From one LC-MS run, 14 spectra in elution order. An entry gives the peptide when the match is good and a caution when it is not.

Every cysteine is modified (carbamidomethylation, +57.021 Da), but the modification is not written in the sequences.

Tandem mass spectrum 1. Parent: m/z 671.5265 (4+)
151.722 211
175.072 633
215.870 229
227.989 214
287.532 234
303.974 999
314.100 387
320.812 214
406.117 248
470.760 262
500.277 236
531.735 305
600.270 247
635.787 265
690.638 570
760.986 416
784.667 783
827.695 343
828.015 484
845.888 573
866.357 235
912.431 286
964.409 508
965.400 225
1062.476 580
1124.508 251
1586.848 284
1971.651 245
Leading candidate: DSEATDHPVCDQEHPSGQENDSTK
Confidence in the match: probable
Next best: nothing close
Elemental formula: C105H159N33O48S
Bonds covered: 8 of 23
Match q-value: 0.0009
Ions assigned:
y9: 965.400
y10: 1062.476
y10(2+): 531.735
y11(2+): 600.270
y15(2+): 866.357
y17(2+): 964.409
y20(3+): 760.986
y21(3+): 784.667
y22(3+): 827.695
b3-H2O: 314.100
a2: 175.072

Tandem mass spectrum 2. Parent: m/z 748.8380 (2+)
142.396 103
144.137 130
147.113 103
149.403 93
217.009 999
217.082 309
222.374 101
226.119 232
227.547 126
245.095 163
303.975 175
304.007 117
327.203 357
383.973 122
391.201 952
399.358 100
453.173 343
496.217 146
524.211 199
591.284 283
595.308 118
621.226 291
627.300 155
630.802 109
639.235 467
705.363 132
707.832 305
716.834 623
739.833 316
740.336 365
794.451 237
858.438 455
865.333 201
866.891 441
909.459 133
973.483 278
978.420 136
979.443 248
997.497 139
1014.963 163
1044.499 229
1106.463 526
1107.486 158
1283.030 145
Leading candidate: EDAHADPEIQPM(+15.99)K
Confidence in the match: confident
Next best: nothing close
Elemental formula: C62H97N17O24S
Bonds covered: 8 of 12
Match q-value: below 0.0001
Ions assigned:
y1: 147.113
y3: 391.201
y7: 858.438
y9: 1044.499
y10(2+): 591.284
b4: 453.173
b5: 524.211
b6: 639.235
b8: 865.333
b9: 978.420
b10: 1106.463
y3-CH4SO: 327.203
b6-H2O: 621.226
a2: 217.082
a5: 496.217
precursor-CH4SO(2+): 716.834
precursor-H2O(2+): 739.833
int(QP): 226.119
int(PM(+15.99)): 245.095
precursor-H2O(2+) isotope: 740.336

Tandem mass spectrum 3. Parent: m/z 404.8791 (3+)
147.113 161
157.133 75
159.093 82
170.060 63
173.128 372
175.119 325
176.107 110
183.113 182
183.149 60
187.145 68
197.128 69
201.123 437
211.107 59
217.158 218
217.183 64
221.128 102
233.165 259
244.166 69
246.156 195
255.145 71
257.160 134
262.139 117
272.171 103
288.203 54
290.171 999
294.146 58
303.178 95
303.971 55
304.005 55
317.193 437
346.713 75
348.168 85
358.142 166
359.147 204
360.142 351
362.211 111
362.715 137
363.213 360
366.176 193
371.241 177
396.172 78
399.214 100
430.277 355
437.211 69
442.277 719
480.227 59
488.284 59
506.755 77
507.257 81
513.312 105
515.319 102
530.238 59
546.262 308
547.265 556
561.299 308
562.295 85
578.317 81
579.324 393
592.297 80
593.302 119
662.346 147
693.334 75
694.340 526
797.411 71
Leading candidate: SLSQHVEAVDK
Confidence in the match: confident
Next best: nothing close
Elemental formula: C51H85N15O19
Bonds covered: 4 of 10
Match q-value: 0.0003
Ions assigned:
y1: 147.113
y2: 262.139
y7: 797.411
y7(2+): 399.214
y9(2+): 506.755
b2: 201.123
b2-H2O: 183.113
a2: 173.128
y9(2+) isotope: 507.257

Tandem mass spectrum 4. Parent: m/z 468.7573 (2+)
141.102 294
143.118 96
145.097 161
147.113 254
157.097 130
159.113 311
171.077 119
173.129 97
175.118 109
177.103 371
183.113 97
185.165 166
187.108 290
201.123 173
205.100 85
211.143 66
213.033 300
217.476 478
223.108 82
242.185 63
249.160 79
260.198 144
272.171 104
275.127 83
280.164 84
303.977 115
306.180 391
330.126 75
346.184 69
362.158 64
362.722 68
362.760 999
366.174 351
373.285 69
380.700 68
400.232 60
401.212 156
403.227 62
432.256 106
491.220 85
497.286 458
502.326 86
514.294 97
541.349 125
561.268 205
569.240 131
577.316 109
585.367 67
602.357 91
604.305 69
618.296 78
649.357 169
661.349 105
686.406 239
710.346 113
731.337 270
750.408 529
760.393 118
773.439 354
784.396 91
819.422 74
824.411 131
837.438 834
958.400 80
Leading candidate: VSTM(+15.99)EIIK
Confidence in the match: confident
Next best: nothing close
Elemental formula: C40H73N9O14S
Bonds covered: 7 of 7
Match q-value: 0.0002
Ions assigned:
y1: 147.113
y2: 260.198
y3: 373.285
y4: 502.326
y5: 649.357
y6: 750.408
y7: 837.438
b2: 187.108
y2-H2O: 242.185
y6-CH4SO: 686.406
y7-CH4SO: 773.439
y7-H2O: 819.422
a2: 159.113
int(TM(+15.99)EI): 491.220

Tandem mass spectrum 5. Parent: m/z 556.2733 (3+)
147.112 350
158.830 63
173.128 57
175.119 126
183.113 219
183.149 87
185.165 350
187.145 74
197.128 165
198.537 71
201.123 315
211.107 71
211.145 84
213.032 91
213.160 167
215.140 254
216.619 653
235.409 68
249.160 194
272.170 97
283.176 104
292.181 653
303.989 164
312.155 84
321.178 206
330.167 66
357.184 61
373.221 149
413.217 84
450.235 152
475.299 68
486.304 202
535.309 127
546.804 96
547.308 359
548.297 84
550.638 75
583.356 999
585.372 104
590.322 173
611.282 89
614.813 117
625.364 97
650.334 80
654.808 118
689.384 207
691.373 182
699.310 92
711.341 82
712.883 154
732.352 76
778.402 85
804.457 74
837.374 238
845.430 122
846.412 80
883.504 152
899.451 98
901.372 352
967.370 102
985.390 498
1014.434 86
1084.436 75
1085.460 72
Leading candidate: DGDSVHTASDVPLTPR
Confidence in the match: probable
Next best: nothing close
Elemental formula: C69H111N21O27
Bonds covered: 6 of 15
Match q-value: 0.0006
Ions assigned:
y1: 175.119
y2: 272.170
y3: 373.221
y4: 486.304
y5: 583.356
y5(2+): 292.181
b10: 985.390
y5-H2O(2+): 283.176
b10-H2O: 967.370
int(DVP): 312.155

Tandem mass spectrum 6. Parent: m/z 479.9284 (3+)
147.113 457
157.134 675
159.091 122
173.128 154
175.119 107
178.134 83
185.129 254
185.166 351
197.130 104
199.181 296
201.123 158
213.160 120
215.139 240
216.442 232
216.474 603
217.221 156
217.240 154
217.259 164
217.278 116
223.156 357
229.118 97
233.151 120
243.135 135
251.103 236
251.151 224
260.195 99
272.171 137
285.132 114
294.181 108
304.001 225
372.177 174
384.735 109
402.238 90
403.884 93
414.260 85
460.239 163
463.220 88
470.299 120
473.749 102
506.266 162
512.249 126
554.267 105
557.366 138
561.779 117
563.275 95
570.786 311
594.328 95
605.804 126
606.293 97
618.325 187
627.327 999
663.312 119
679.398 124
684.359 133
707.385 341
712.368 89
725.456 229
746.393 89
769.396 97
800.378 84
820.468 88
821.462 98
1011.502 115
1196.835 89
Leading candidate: ALLEEIERHAEK
Confidence in the match: probable
Next best: nothing close
Elemental formula: C62H104N18O21
Bonds covered: 5 of 11
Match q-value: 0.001
Ions assigned:
y1: 147.113
y6: 769.396
y8(2+): 506.266
y9(2+): 570.786
y10(2+): 627.327
b2: 185.129
y9-H2O(2+): 561.779
y10-H2O(2+): 618.325
a2: 157.134
int(LEE): 372.177

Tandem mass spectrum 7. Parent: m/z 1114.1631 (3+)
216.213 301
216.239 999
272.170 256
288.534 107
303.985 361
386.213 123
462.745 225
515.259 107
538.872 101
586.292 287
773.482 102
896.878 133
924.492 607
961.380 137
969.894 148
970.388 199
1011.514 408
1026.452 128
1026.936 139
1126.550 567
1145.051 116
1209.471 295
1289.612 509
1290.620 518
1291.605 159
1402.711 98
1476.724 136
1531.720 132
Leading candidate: SSSESTEESERPCEITEIYDSPQIAENPR
Confidence in the match: probable
Next best: nothing close
Elemental formula: C136H214N38O58S
Bonds covered: 11 of 28
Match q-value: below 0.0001
Ions assigned:
y2: 272.170
y3: 386.213
y4: 515.259
y5: 586.292
y8: 924.492
y8(2+): 462.745
y9: 1011.514
y10: 1126.550
y11: 1289.612
y12: 1402.711
y13: 1531.720
b11: 1209.471
b17(2+): 969.894
b18(2+): 1026.452
b16-NH3(2+): 896.878
b17-NH3(2+): 961.380
b17(2+) isotope: 970.388
y11 isotope: 1290.620

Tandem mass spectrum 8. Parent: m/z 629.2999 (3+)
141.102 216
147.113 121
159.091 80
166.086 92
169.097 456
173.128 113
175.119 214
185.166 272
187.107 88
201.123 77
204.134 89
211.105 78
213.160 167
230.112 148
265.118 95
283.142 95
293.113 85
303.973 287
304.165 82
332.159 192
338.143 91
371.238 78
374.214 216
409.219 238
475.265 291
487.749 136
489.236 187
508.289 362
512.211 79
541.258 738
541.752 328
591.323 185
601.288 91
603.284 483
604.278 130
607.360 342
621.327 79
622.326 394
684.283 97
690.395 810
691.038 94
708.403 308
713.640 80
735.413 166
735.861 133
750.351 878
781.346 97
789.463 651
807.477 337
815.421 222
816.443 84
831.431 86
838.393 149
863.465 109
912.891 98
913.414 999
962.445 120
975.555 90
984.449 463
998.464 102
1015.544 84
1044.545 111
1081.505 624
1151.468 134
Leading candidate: AEHPTWGDEQLFQTAR
Confidence in the match: probable
Next best: nothing close
Elemental formula: C83H120N24O27
Bonds covered: 6 of 15
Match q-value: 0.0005
Ions assigned:
y1: 175.119
y4: 475.265
y5: 622.326
y6: 735.413
y7: 863.465
b3: 338.143
b9(2+): 512.211
b10: 1151.468
y8-H2O(2+): 487.749
imm(W): 159.091

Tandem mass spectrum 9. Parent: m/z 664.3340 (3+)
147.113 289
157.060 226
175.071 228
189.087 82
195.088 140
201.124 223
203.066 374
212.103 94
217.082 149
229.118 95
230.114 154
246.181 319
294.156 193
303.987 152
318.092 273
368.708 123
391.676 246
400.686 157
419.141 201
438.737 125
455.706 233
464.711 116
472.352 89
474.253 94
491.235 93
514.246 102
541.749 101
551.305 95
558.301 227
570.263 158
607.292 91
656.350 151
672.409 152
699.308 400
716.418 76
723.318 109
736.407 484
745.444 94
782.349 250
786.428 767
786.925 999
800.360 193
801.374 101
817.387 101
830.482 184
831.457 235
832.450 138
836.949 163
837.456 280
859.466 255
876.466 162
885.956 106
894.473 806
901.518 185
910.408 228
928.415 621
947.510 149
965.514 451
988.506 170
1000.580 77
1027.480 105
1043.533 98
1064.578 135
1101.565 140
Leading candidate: SDDTPNRPYLDEDLLVK picked at isotope +1
Confidence in the match: probable
Next best: nothing close
Elemental formula: C86H136N22O32
Bonds covered: 8 of 16
Ions assigned:
y1: 147.113
y2: 246.181
y4: 472.352
y6: 716.418
y7: 831.457
y13(2+): 786.428
y14(2+): 836.949
y14(3+): 558.301
y15(2+): 894.473
b2: 203.066
b3: 318.092
b4: 419.141
y15-NH3(2+): 885.956
a2: 175.071
y13(2+) isotope: 786.925
Probable co-eluting peptide: GHVFEETQVAGTPM(+15.99)FVVK, charge 3, m/z 664.67; its peaks: b2 195.088, b3 294.156, b5 570.263, b6 699.308, y6 736.407, b7 800.360, y7 837.456, b8 928.415, y9 965.514, b9 1027.480, y10 1064.578

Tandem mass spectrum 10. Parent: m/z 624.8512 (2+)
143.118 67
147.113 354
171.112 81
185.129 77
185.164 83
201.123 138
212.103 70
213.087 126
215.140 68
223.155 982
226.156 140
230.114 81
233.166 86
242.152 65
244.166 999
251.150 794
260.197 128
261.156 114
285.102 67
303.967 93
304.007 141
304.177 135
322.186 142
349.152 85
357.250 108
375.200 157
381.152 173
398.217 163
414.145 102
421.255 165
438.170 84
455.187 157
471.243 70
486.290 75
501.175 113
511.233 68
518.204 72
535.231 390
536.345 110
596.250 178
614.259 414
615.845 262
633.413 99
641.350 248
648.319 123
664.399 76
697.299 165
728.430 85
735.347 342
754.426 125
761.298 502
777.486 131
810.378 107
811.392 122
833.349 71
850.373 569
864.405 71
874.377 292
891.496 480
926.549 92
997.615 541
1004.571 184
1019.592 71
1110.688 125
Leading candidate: QTNQLQYLLK
Confidence in the match: probable
Next best: nothing close
Elemental formula: C56H93N15O17
Bonds covered: 6 of 9
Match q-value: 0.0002
Ions assigned:
y1: 147.113
y2: 260.197
y4: 536.345
y5: 664.399
y6: 777.486
y8: 1019.592
b2: 230.114
b2-H2O: 212.103
b2-NH3: 213.087
b4-NH3: 455.187
precursor-H2O(2+): 615.845
Probable co-eluting peptide: M(+15.99)HESLM(+15.99)LFDSICNNK, charge 3, m/z 624.28; its peaks: y2 261.156, b2 285.102, y3 375.200, b3 414.145, b4 501.175, y4 535.231, b5 614.259, y6 735.347, b6 761.298, y7 850.373, b7 874.377

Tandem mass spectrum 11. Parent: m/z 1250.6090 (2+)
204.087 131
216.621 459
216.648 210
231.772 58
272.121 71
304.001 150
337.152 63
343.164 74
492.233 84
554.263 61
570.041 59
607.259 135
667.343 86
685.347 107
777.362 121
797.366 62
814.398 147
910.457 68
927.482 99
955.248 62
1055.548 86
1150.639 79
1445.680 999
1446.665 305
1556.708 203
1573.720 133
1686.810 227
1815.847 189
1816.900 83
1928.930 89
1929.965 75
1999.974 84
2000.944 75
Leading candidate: TQDGVALEIQPLNSQEGIDSEEK
Confidence in the match: probable
Next best: nothing close
Elemental formula: C104H170N28O43
Bonds covered: 9 of 22
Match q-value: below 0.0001
Ions assigned:
y4: 492.233
y5: 607.259
y7: 777.362
y13: 1445.680
y14: 1573.720
y15: 1686.810
y16: 1815.847
y17: 1928.930
y18: 1999.974
b7: 685.347
b8: 814.398
b9: 927.482
b10: 1055.548
y14-NH3: 1556.708
b6-H2O: 554.263
b7-H2O: 667.343
b8-NH3: 797.366
b9-NH3: 910.457
int(DGV): 272.121
int(DGVA): 343.164

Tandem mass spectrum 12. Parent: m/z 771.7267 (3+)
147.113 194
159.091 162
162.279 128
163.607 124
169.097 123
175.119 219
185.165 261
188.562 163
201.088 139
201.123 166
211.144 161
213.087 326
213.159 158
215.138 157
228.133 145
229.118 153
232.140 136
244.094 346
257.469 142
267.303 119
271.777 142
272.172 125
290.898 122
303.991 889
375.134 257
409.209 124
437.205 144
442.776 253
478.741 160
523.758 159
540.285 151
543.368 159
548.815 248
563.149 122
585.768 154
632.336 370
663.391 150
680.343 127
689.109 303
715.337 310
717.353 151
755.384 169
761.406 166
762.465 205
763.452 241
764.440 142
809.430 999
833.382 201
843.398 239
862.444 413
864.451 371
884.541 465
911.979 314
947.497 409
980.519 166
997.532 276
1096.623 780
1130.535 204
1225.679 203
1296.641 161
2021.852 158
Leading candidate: DQMLQVQSSAEPDPLLATLEK
Confidence in the match: probable
Next best: nothing close
Elemental formula: C99H165N25O36S
Bonds covered: 8 of 20
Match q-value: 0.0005
Ions assigned:
y1: 147.113
y8: 884.541
y8(2+): 442.776
y10: 1096.623
y10(2+): 548.815
y11: 1225.679
b2: 244.094
b3: 375.134
b6: 715.337
b7: 843.398

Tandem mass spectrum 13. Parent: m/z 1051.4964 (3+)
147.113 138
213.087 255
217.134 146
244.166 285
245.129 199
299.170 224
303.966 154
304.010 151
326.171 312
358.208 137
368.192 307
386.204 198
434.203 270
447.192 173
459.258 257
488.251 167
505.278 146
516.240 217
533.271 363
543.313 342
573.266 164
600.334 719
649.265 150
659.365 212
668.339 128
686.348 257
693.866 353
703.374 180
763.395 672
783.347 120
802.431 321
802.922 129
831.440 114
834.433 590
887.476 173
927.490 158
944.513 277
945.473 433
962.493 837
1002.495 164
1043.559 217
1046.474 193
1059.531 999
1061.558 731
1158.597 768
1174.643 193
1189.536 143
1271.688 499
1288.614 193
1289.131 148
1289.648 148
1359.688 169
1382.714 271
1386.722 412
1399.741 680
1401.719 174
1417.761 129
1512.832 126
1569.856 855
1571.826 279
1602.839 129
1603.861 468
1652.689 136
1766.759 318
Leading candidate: DSPFMAYIHPASGDYNPDLVQAYGPGLEK
Confidence in the match: probable
Next best: nothing close
Elemental formula: C143H206N34O45S
Bonds covered: 12 of 28
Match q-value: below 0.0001
Ions assigned:
y1: 147.113
y5: 543.313
y6: 600.334
y7: 763.395
y8: 834.433
y9: 962.493
y10: 1061.558
y11: 1174.643
y13: 1386.722
y13(2+): 693.866
b4: 447.192
b6: 649.265
b15: 1652.689
b16: 1766.759
y9-NH3: 945.473
y10-H2O: 1043.559
int(VQA): 299.170
int(PDL): 326.171
Probable co-eluting peptide: FTANVGIQIVGDDLTVTNPK, charge 2, m/z 1051.56; its peaks: y2 244.166, y3 358.208, b4 434.203, y4 459.258, b5 533.271, b7 703.374, b8 831.440, y8 887.476, b9 944.513, y10 1059.531, y11 1158.597, y12 1271.688, y13 1399.741, y14 1512.832

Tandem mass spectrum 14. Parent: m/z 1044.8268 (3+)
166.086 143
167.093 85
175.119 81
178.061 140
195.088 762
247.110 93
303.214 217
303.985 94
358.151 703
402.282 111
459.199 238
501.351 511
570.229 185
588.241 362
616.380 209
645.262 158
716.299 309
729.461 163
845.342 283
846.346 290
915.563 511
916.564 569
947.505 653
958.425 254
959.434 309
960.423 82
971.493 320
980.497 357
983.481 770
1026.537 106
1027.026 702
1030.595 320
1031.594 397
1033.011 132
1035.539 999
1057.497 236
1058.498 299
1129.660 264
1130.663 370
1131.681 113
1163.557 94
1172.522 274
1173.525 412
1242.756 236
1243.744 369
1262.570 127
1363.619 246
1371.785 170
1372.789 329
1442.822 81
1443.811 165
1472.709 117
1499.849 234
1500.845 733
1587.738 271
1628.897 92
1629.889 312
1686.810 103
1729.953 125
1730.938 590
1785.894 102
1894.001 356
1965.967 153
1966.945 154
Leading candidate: VM(+15.99)SEMLTEMVPGQEDSSDLELLQELHR
Confidence in the match: possible
Next best: VMSEM(+15.99)LTEMVPGQEDSSDLELLQELHR, unlikely; VMSEMLTEM(+15.99)VPGQEDSSDLELLQELHR, unlikely
Localization is not certain.
Ions assigned under the best match:
y1: 175.119
y17: 1965.967
y17(2+): 983.481
y18(2+): 1033.011
b2: 247.110

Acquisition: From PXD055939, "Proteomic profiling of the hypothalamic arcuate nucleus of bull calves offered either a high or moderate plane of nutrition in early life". In terms of species, the sample is from Bos taurus. The study asks how a high versus moderate plane of nutrition from 2 to 12 weeks of age affects the proteome of the hypothalamic arcuate nucleus in dairy bull calves, in the context of earlier reproductive development. Arcuate nucleus tissue was collected at 12 weeks of age from calves in both diet groups and analysed by label-free proteomics, alongside miRNA and mRNA sequencing. The sample: material: hypothalamic arcuate nucleus. Proteolytic enzyme: trypsin. The instrument was Q Exactive HF, and the fragmentation method was HCD.